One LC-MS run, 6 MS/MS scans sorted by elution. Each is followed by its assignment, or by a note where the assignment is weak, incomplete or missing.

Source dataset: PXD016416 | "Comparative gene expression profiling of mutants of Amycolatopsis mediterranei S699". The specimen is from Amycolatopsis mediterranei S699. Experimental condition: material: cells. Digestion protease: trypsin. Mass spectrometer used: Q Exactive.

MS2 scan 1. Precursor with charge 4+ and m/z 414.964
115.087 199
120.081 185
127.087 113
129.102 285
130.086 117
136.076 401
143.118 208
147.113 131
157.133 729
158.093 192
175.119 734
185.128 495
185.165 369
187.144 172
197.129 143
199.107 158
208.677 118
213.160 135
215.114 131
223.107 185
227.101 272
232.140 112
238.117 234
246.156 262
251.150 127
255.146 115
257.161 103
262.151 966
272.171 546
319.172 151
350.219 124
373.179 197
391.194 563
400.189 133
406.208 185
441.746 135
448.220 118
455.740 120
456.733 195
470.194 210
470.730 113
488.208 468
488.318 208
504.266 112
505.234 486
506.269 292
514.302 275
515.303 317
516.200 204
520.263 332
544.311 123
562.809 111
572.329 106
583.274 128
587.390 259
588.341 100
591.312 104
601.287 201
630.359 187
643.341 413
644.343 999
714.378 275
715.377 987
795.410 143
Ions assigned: y1 175.119 | y2 262.151 | y3 391.194 | y4 505.234 | b7(2+) 455.740 | b8(2+) 520.263 | y1-NH3 158.093 | y3-H2O 373.179 | y4-NH3 488.208 | y5-NH3 601.287 | b6-H2O 795.410 | a1 129.102 | int(PELNE) 583.274 | imm Y 136.076
Leading candidate: [Carbamidomethyl]-VLHDKYPELNESR
Certainty: less likely, 25%
Could also be: VLHD[Carbamidomethyl]KYPELNESR (less likely, 20%); VLH[Carbamidomethyl]DKYPELNESR (less likely, 10%); VLHDKYPE[Carbamidomethyl]LNESR (less likely, 5%); other (about even, 40%)
The fragments leave the site open.

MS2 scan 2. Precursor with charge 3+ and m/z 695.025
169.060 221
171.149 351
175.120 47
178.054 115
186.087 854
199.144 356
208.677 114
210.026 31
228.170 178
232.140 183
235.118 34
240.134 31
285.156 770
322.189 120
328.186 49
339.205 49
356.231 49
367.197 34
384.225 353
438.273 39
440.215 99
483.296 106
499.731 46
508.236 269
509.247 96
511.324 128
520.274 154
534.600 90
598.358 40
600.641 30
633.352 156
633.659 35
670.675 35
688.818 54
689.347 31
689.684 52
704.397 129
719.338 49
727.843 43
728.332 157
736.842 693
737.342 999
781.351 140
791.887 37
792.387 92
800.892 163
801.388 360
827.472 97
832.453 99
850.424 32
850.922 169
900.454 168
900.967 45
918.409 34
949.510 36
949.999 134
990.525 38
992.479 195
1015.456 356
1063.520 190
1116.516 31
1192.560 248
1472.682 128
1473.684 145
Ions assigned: y1 175.120 | y2 232.140 | y6 781.351 | y7 918.409 | y8 1015.456 | y8(2+) 508.236 | y9 1116.516 | y13 1472.682 | y13(2+) 736.842 | y14(2+) 800.892 | y15(2+) 850.424 | y17(2+) 949.510 | b2 186.087 | b3 285.156 | b4 384.225 | b5 483.296 | y13-H2O(2+) 727.843 | y13-NH3(2+) 728.332 | y14-H2O(2+) 791.887 | y14-NH3(2+) 792.387 | b2-NH3 169.060 | b4-NH3 367.197 | a4 356.231 | p-NH3(3+) 689.347 | int(VV-CO) 171.149 | int(VV) 199.144 | int(VK) 228.170 | int(PH) 235.118 | p-NH3(3+)+i 689.684 | y13(2+)+i 737.342 | y13+i 1473.684
Leading candidate: GQVVVKPGTTTPHTD[Carbamidomethyl]FEGR
Certainty: less likely, 35%
Could also be: GQVVVKPGTTTPHTDFE[Carbamidomethyl]GR (less likely, 35%); other (less likely, 30%)
The fragments leave the site open.

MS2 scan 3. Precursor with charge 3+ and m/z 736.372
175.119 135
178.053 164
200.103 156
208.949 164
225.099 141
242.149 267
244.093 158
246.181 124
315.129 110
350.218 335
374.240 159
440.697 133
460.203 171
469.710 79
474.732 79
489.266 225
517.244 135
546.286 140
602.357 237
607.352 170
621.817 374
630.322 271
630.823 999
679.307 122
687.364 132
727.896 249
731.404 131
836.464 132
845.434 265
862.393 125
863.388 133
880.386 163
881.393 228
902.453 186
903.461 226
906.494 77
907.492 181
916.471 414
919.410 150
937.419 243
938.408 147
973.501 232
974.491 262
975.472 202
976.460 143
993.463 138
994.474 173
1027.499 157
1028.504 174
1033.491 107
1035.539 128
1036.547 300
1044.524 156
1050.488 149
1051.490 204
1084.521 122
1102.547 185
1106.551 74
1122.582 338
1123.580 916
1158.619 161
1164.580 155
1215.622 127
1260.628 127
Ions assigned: y2 246.181 | y3 374.240 | y4 489.266 | y5 602.357 | y7 845.434 | y8 916.471 | y9 1044.524 | b2 200.103 | b6 679.307 | b9 937.419 | b10 1050.488 | y9-NH3 1027.499 | b9-H2O 919.410 | b9-H2O(2+) 460.203 | b10-NH3(2+) 517.244 | int(QAD) 315.129 | y9-NH3+i 1028.504
Leading candidate: AQGH[Carbamidomethyl]EVGNSLLQADQLDQVK
Certainty: less likely, 20%
Could also be: AQGHEVGNSLLQAD[Carbamidomethyl]QLDQVK (less likely, 20%); AQGHE[Carbamidomethyl]VGNSLLQADQLDQVK (less likely, 15%); AQGHEVGNSLLQADQLD[Carbamidomethyl]QVK (less likely, 5%); other (about even, 40%)
The fragments leave the site open.

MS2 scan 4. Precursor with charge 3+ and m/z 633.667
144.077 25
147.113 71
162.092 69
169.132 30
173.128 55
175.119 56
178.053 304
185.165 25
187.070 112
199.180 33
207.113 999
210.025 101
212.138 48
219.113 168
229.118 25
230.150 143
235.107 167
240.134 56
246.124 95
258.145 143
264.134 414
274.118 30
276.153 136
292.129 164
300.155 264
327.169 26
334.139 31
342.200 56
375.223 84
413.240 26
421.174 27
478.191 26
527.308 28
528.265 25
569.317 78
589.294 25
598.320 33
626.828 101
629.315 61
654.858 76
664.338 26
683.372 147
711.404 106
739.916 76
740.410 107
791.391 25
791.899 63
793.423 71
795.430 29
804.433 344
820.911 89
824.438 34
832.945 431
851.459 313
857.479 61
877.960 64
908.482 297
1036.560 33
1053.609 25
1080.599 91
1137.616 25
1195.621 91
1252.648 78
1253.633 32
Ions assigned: y1 147.113 | y2 276.153 | y3 375.223 | y7 908.482 | y9 1137.616 | y9(2+) 569.317 | y10 1252.648 | y10(2+) 626.828 | y11(2+) 683.372 | y12(2+) 739.916 | y13(2+) 804.433 | y14(2+) 832.945 | b2 235.107 | b3 292.129 | b4 421.174 | y2-H2O 258.145 | y6-H2O 793.423 | y13-H2O(2+) 795.430 | y14-NH3(2+) 824.438 | b3-H2O 274.118 | a2 207.113 | a3 264.134 | int(GE) 187.070 | int(TK-H2O) 212.138 | int(LD) 229.118 | int(TK) 230.150 | int(GEL) 300.155 | int(FGE) 334.139 | int(LLD) 342.200 | int(GELL) 413.240
Leading candidate: SFGELLDTKPEH[Carbamidomethyl]LVEK
Certainty: about even, 45%
Could also be: SFGELLDTKPE[Carbamidomethyl]HLVEK (less likely, 30%); other (less likely, 25%)
The fragments leave the site open.

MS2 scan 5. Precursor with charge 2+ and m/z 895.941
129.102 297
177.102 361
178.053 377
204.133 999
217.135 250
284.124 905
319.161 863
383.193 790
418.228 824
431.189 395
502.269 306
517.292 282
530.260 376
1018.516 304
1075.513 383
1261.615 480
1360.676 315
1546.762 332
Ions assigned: y2 204.133 | y3 319.161 | y4 418.228 | y5 517.292 | y10 1075.513 | y12 1261.615 | y13 1360.676 | y15 1546.762 | b4 431.189 | b5 530.260 | y1-H2O 129.102 | a2 217.135 | int(PGE) 284.124
Leading candidate: FPGEVSVSD[Carbamidomethyl]EGIVVDGK
Certainty: less likely, 35%
Could also be: FPGEVSVSDE[Carbamidomethyl]GIVVDGK (less likely, 35%); other (less likely, 30%)
The fragments leave the site open.

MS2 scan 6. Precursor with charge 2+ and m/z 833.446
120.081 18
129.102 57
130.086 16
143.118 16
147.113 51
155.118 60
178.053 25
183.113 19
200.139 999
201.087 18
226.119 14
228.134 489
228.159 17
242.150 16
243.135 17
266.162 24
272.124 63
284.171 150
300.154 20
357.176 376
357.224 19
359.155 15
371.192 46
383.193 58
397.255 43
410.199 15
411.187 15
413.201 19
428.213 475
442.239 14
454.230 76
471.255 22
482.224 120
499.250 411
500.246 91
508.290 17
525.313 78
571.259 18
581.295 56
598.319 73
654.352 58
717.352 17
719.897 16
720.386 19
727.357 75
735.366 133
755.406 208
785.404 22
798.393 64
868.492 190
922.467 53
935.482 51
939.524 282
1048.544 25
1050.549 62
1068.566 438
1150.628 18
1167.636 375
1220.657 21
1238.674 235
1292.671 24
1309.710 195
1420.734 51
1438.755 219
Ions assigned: y1 147.113 | y2 284.171 | y3 397.255 | y4 525.313 | y5 654.352 | y6 755.406 | y7 868.492 | y8 939.524 | y9 1068.566 | y10 1167.636 | y11 1238.674 | y12 1309.710 | y13 1438.755 | b2 228.134 | b3 357.176 | b4 428.213 | b5 499.250 | b6 598.319 | b7 727.357 | b8 798.393 | y1-H2O 129.102 | y1-NH3 130.086 | y2-H2O 266.162 | y4-NH3 508.290 | y9-H2O 1050.549 | y11-H2O 1220.657 | y12-NH3 1292.671 | y13-H2O 1420.734 | b4-H2O 410.199 | a2 200.139 | a5 471.255 | int(EA) 201.087 | int(QL) 242.150 | int(IE) 243.135 | int(EAA) 272.124 | int(AVE) 300.154 | int(TEQ) 359.155 | int(EQL) 371.192
Leading candidate: [Carbamidomethyl]-GIEAAVEAITEQLHK
Certainty: more likely than not, 70%
Could also be: other (less likely, 30%)